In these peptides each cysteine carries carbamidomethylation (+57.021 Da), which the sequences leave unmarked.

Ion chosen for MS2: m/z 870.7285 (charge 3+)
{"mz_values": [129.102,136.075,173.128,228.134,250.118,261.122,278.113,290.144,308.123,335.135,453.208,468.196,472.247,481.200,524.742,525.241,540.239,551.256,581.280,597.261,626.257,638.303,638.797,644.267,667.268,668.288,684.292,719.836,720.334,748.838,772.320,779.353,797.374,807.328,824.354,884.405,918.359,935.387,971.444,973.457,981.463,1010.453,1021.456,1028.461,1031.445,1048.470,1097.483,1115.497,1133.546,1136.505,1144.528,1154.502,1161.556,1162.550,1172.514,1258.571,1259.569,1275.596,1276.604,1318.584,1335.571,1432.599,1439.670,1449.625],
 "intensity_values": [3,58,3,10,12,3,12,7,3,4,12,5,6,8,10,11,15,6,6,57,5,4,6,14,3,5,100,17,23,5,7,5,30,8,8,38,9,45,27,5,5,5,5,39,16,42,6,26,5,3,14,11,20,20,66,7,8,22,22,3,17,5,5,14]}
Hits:
  YPNGPDYQLLNYGSGSSLSGSYRD (confident)
Modified residues: none
Chemical formula: C114H164N30O41
Monoisotopic mass: 2609.1670 Da
Backbone bonds with an ion: 18 of 23
Source protein: Homeobox protein Hox-B5 (HOXB5, P09067)
Measured neutral mass: 2609.164 Da
Assigned peaks: 136.075 -> Imm-Y, 228.134 -> LN internal, 250.118 -> NY-28 internal, 261.122 -> b2, 278.113 -> NY internal, 290.144 -> y2, 308.123 -> YGS internal, 335.135 -> NYG internal, 453.208 -> y3, 481.200 -> PNGPD internal, 540.239 -> y4, 597.261 -> y5, 626.257 -> b6-18, 644.267 -> b6, 667.268 -> y6-17, 668.288 -> y13^2+, 684.292 -> y6, 797.374 -> y7, 807.328 -> b7, 884.405 -> y8, 918.359 -> b8-17, 935.387 -> b8, 971.444 -> y9, 1010.453 -> y10-18, 1028.461 -> y10, 1031.445 -> b9-17, 1048.470 -> b9, 1097.483 -> y11-18, 1115.497 -> y11, 1144.528 -> b10-17, 1154.502 -> y12-18, 1161.556 -> b10, 1162.550 -> b10 M+1, 1172.514 -> y12, 1258.571 -> b11-17, 1259.569 -> b11-17 M+1, 1275.596 -> b11, 1276.604 -> b11 M+1, 1335.571 -> y13, 1432.599 -> y14-17, 1449.625 -> y14

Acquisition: Sampled organism(s): Homo sapiens. Spectra were acquired by HCD fragmentation.